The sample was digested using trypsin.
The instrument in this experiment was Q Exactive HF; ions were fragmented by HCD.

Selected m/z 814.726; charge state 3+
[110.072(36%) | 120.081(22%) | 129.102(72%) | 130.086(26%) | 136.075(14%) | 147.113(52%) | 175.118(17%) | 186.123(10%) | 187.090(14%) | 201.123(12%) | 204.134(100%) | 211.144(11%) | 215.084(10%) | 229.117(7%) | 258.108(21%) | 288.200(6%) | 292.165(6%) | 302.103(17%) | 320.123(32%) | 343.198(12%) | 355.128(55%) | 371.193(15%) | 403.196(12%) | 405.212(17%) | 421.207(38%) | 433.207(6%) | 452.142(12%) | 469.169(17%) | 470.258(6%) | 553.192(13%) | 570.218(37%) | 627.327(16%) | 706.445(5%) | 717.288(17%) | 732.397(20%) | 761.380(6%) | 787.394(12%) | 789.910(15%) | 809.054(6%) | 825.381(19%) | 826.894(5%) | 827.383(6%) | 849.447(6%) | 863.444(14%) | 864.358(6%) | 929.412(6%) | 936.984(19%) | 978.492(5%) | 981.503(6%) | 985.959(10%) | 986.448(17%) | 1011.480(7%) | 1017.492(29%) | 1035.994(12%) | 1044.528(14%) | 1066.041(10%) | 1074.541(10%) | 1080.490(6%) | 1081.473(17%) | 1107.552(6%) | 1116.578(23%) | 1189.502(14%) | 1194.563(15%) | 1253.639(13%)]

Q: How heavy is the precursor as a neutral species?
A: Multiplying (m/z − 1.00728) by 3 gives a neutral mass of 2441.156 Da.

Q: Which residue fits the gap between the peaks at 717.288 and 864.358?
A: Taking the difference yields 147.070, in agreement with phenylalanine (F), residue mass 147.068.

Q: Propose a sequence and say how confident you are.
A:
  KYEPTIGVEVHPLDFFTNC[Trioxidation]GK (90%)

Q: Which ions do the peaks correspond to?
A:
| m/z | ion |
|---|---|
| 204.134 | y2+ |
| 129.102 | y1-H2O+ |
| 355.128 | y3+ |
| 147.113 | y1+ |
| 421.207 | b3+ |
| 570.218 | y5+ |
| 110.072 | imm. H |
| 130.086 | y1-NH3+ |
| 1116.578 | b10+ |
| 120.081 | imm. F |
| 732.397 | b6+ |
| 936.984 | b16++ |
| 717.288 | y6+ |
| 469.169 | y4+ |
| 627.327 | b11++ |
| 789.910 | b14++ |
| 136.075 | imm. Y |
| 1044.528 | b18++ |
| 863.444 | b15++ |
| 1189.502 | y10+ |
| 1253.639 | b11+ |
| 553.192 | y5-NH3+ |
| 201.123 | internal VE-CO |
| 403.196 | b3-H2O+ |
| 452.142 | y4-NH3+ |
| 1035.994 | b18-NH3++ |
| 211.144 | internal PL |
| 186.123 | y2-H2O+ |
| 229.117 | internal VE |
| 1011.480 | y18++ |
| 827.383 | y14++ |
| 864.358 | y7+ |
| 809.054 | precursor-NH3+++ |
| 292.165 | b2+ |
| 978.492 | b17-H2O++ |

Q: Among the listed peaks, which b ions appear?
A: b2, b3, b6, b10, b11, b14, b15, b16 and b18.

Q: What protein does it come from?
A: GTP-binding nuclear protein Ran-1 (RAN1, P41916), residues 41 to 61; number of other genes with the same peptide: 5.